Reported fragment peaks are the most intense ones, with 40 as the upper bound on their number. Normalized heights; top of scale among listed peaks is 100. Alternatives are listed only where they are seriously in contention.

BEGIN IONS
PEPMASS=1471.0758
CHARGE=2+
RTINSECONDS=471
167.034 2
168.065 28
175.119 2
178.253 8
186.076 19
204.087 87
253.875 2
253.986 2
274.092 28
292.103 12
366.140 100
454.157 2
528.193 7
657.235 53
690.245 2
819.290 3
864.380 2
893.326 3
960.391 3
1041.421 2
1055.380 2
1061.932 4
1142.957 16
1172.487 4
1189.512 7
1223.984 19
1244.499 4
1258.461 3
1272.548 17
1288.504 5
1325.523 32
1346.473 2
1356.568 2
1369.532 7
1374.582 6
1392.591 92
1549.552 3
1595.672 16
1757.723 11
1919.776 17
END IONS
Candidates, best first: no peptide assigned
Observed mass: 2940.137 Da

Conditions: This one is from Homo sapiens. Recorded for this sample: material: blood plasma IgG; clinical group: healthy control. Cleavage enzyme: trypsin. For these measurements the instrument was Orbitrap Fusion Lumos and fragmentation was done by HCD.